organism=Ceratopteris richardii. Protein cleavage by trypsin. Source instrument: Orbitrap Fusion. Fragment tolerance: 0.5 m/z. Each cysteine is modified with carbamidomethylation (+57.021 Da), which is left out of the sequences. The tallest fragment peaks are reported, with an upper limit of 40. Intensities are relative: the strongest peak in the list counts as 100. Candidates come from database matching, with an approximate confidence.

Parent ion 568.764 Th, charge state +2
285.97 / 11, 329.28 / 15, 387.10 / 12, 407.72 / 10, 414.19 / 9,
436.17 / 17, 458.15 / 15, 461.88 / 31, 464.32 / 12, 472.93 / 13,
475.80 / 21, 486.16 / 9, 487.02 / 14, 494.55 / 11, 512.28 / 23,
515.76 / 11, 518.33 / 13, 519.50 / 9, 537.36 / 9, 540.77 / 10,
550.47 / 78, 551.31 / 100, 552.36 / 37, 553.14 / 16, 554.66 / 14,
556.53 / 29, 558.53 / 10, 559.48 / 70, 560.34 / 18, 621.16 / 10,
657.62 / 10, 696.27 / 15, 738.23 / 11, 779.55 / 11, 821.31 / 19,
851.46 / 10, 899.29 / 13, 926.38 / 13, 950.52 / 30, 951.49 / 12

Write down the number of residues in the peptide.
10 residues long.

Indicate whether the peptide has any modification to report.
No.

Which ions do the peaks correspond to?
458.15 is y4, 621.16 is y5 +Y, 821.31 is y7 +AE, 950.52 is y8 +E, 475.80 is y8(2+), 387.10 is b4, 559.48 is precursor-18(2+), 951.49 is y8 isotope

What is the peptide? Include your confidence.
{"VSEAEYEGPR": "99%"}

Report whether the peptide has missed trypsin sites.
Missed cleavages: none.